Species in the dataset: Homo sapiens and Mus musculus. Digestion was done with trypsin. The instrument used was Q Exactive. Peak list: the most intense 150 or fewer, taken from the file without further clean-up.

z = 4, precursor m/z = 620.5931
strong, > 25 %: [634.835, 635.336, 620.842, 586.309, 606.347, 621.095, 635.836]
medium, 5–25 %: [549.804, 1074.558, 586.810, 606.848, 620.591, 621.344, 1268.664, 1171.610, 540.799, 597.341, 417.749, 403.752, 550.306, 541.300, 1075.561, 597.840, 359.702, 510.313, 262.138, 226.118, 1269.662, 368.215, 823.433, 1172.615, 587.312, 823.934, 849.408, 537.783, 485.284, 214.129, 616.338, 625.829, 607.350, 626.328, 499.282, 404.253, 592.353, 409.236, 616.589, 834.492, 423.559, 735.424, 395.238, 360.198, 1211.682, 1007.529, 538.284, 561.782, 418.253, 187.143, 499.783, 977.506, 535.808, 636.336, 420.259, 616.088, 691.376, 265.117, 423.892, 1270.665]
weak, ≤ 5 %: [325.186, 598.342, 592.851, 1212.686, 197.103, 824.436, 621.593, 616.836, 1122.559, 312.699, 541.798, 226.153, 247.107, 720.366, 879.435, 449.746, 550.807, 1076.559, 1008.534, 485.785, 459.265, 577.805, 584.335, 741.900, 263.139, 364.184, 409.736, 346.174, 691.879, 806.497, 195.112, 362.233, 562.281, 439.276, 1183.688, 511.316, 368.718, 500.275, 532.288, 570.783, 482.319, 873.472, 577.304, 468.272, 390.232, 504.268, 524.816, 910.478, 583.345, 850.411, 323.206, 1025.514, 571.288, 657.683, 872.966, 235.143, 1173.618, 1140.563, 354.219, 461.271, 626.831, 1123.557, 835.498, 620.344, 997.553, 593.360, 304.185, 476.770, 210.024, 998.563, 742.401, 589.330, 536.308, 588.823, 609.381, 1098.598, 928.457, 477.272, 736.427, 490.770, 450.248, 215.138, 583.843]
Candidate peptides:
1) GRPKAPQVYTIPPPKEQMAKDK (99%)
Modified residues: none; Calculated mass: 2478.3417 Da; Mass error: +0.6 ppm; Intensity explained: 84%; Precursor neutral mass: 2478.343 Da
Assignments: 187.143 is TI-CO internal, 195.112 is PP internal, 197.103 is b(2)-NH3, 214.129 is b(2), 215.138 is TI internal, 226.118 is PQ internal, 226.153 is PK internal, 235.143 is VY-CO internal, 247.107 is YT-H2O internal, 262.138 is y(2), 263.139 is VY internal, 265.117 is YT internal, 304.185 is b(6)^2, 323.206 is PPK internal, 325.186 is PQV internal, 346.174 is VYT-H2O internal, 359.702 is b(7)-NH3^2, 364.184 is VYT internal, 368.215 is b(7)^2, 368.718 is b(7)^2 13C, 390.232 is y(3), 409.236 is b(8)-NH3^2, 409.736 is b(8)-NH3^2 13C, 417.749 is b(8)^2, 418.253 is b(8)^2 13C, 420.259 is PPPK internal, 423.559 is y(11)^3, 423.892 is y(11)^3 13C, 439.276 is b(4), 461.271 is y(4), 477.272 is VYTI internal, 482.319 is a(5), 490.770 is b(9)-NH3^2, 499.282 is b(9)^2, 499.783 is b(9)^2 13C, 510.313 is b(5), 511.316 is b(5) 13C, 537.783 is y(9)^2, 538.284 is y(9)^2 13C, 540.799 is b(10)-H2O^2, 541.300 is b(10)-H2O^2 13C, 541.798 is b(10)-H2O^2 13C2, 549.804 is b(10)^2, 550.306 is b(10)^2 13C, 550.807 is b(10)^2 13C2, 577.304 is y(10)-H2O^2, 577.805 is y(10)-H2O^2 13C, 586.309 is y(10)^2, 586.810 is y(10)^2 13C, 587.312 is y(10)^2 13C2, 597.341 is b(11)-H2O^2, 597.840 is b(11)-H2O^2 13C, 598.342 is b(11)-H2O^2 13C2, 606.347 is b(11)^2, 606.848 is b(11)^2 13C, 607.350 is b(11)^2 13C2, 616.088 is prec-H2O^4, 616.338 is prec-NH3^4, 616.589 is prec-NH3^4 13C, 616.836 is prec-NH3^4 13C2, 620.591 is prec^4, 620.842 is prec^4 13C, 621.095 is prec^4 13C2, 621.344 is prec^4 13C3, 625.829 is y(11)-H2O^2, 626.328 is y(11)-H2O^2 13C, 626.831 is y(11)-H2O^2 13C2, 634.835 is y(11)^2, 635.336 is y(11)^2 13C, 635.836 is y(11)^2 13C2, 636.336 is y(11)^2 13C3, 691.376 is y(12)^2, 691.879 is y(12)^2 13C, 720.366 is y(6), 735.424 is b(7), 736.427 is b(7) 13C, 741.900 is y(13)^2, 742.401 is y(13)^2 13C, 806.497 is a(8), 823.433 is y(14)^2, 823.934 is y(14)^2 13C, 824.436 is y(14)^2 13C2, 834.492 is b(8), 835.498 is b(8) 13C, 849.408 is y(7), 850.411 is y(7) 13C, 872.966 is y(15)^2, 873.472 is y(15)^2 13C, 977.506 is y(8), 997.553 is b(9), 998.563 is b(9) 13C, 1074.558 is y(9), 1075.561 is y(9) 13C, 1076.559 is y(9) 13C2, 1098.598 is b(10), 1171.610 is y(10), 1172.615 is y(10) 13C, 1173.618 is y(10) 13C2, 1183.688 is a(11), 1211.682 is b(11), 1212.686 is b(11) 13C, 1268.664 is y(11), 1269.662 is y(11) 13C, 1270.665 is y(11) 13C2